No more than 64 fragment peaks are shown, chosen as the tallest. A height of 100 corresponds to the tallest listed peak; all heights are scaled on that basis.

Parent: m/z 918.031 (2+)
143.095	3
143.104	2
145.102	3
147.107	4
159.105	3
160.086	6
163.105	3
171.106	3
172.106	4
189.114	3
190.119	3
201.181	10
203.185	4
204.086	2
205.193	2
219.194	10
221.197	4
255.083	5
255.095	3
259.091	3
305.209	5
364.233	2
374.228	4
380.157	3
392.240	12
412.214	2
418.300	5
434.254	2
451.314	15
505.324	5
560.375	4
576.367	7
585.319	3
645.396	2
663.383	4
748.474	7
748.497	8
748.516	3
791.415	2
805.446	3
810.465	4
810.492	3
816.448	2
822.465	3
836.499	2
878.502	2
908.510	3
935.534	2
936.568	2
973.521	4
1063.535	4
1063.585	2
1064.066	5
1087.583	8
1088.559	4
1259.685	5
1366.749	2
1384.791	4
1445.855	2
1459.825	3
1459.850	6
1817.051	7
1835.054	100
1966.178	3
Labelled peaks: y1 451.314, b1 392.240, y4 748.497, b7 1087.583, b3 576.367, tag ion 305.209, y8 1259.685, b2 505.324, b4 663.383, b6 973.521, b5 810.465, b4-18 645.396, b10-18 1366.749
Sequence: [iTRAQ8plex]-SIASFYNPSLK[iTRAQ8plex], very strong, 99%
Formula: C71[13C]14H135N19[15N]2O23
Calculated mass: 1834.0450 Da
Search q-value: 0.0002
Organism: Arachis hypogaea

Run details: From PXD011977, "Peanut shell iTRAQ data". Taxon: Arachis hypogaea. The proteins underwent trypsin digestion. Measurements were performed with TripleTOF 5600 as the instrument.